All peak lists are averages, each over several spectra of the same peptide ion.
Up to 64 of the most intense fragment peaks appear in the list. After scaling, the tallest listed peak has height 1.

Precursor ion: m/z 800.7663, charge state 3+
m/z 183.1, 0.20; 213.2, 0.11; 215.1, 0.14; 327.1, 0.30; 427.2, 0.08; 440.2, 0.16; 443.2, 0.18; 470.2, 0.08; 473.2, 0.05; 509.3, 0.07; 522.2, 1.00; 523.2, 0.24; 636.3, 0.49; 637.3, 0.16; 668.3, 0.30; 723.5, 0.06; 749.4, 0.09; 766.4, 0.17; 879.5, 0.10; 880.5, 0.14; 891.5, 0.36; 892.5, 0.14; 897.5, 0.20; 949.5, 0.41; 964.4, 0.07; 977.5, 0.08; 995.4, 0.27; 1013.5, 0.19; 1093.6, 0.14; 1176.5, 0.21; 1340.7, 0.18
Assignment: SGLSPQTLLDVLDLGAIANPMFK - fairly confident
Modified residues: none; Chemical formula: C108H178N26O33S; Calculated mass: 2399.2770 Da; Intensity explained: 63%
Peak labels: y3++ at 213.2 | b4-H2O at 327.1 | y4 at 522.2 | y4 M+1 at 523.2 | y5 at 636.3 | y5 M+1 at 637.3 | b8-H2O at 766.4 | b9-H2O at 879.5 | b9-NH3 at 880.5 | y8 at 891.5 | y8 M+1 at 892.5 | b9 at 897.5 | b10-NH3 at 995.4 | b11-H2O at 1093.6 | y11 at 1176.5

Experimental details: Taxonomy: Zea mays. Fragmentation: HCD. Fragment m/z values are accurate only to about 0.5.